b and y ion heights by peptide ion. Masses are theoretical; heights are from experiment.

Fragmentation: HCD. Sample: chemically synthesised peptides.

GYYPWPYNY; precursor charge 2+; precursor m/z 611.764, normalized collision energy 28
(182.081 100) = y1+
(221.092 19) = b2+
(296.124 30) = y2+
(384.155 18) = b3+
(459.187 6) = y3+
(481.208 18) = b4+
(556.240 69) = y4+
(667.287 14) = b5+
(742.320 18) = y5+
(764.340 7) = b6+
(839.372 41) = y6+
(1002.436 9) = y7+

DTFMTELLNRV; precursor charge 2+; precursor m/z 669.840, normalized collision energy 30
(118.086 1) = y1+
(217.082 18) = b2+
(274.187 7) = y2+
(364.150 34) = b3+
(388.230 35) = y3+
(422.748 3) = y7++
(488.268 2) = y8++
(495.191 9) = b4+
(501.314 43) = y4+
(561.802 5) = y9++
(596.238 6) = b5+
(611.300 3) = b10++
(614.398 39) = y5+
(725.281 5) = b6+
(743.441 45) = y6+
(838.365 4) = b7+
(844.489 100) = y7+
(951.449 2) = b8+
(975.529 47) = y8+
(1122.598 15) = y9+

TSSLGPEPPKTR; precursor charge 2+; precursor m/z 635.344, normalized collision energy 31
(175.119 10) = y1+
(189.087 7) = b2+
(276.119 21) = b3+
(276.167 4) = y2+
(389.203 3) = b4+
(412.735 21) = y7++
(441.246 60) = y8++
(446.225 6) = b5+
(497.788 21) = y9++
(501.314 6) = y4+
(541.304 32) = y10++
(584.820 11) = y11++
(598.367 87) = y5+
(672.320 5) = b7+
(727.410 4) = y6+
(824.462 82) = y7+
(881.484 100) = y8+
(994.568 15) = y9+
(1081.600 9) = y10+
(1168.632 2) = y11+

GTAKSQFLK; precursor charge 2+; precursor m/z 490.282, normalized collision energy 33
(147.113 100) = y1+
(159.076 8) = b2+
(260.197 20) = y2+
(268.166 4) = y4++
(358.208 5) = b4+
(375.729 4) = y6++
(411.248 7) = y7++
(461.771 11) = y8++
(535.324 4) = y4+
(573.299 9) = b6+
(622.356 39) = y5+
(720.367 12) = b7+
(750.451 13) = y6+
(821.488 13) = y7+
(833.452 11) = b8+

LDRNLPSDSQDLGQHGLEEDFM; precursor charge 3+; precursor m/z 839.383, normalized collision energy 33
(150.058 51) = y1+
(297.127 36) = y2+
(456.233 12) = b8++
(499.262 12) = b4+
(612.346 40) = b5+
(838.903 49) = b15++
(867.414 36) = b16++
(911.458 35) = b8+
(923.956 17) = b17++
(988.477 28) = b18++
(998.490 13) = b9+
(1052.998 15) = b19++
(1110.512 100) = b20++
(1126.549 14) = b10+
(1241.576 31) = b11+
(1354.660 12) = b12+
(1539.740 13) = b14+

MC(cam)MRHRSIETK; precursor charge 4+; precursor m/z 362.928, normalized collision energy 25
(147.113 9) = y1+
(248.160 15) = y2+
(386.545 18) = y9+++
(434.867 2) = b10+++
(435.743 2) = y7++
(439.889 100) = y10+++
(536.752 7) = b8++
(601.273 2) = b9++

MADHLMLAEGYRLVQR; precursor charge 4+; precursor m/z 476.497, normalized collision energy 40
(175.119 72) = y1+
(303.178 10) = y2+
(402.246 10) = y3+
(417.751 7) = y6++
(446.262 76) = y7++
(455.171 16) = b4+
(510.783 35) = y8++
(515.330 19) = y4+
(529.293 15) = y13+++
(546.301 75) = y9++
(568.255 23) = b5+
(591.314 5) = y15+++
(602.844 76) = y10++
(668.364 100) = y11++
(699.295 9) = b6+
(724.906 69) = y12++
(793.435 5) = y13++

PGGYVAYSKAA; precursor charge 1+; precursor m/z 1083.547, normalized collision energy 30
(212.103 17) = b3+
(289.187 9) = y3+
(375.166 97) = b4+
(376.219 9) = y4+
(474.235 80) = b5+
(539.282 17) = y5+
(545.272 100) = b6+
(610.320 25) = y6+
(708.335 52) = b7+
(709.388 5) = y7+
(795.367 22) = b8+
(923.462 51) = b9+
(986.494 5) = y10+
(994.499 44) = b10+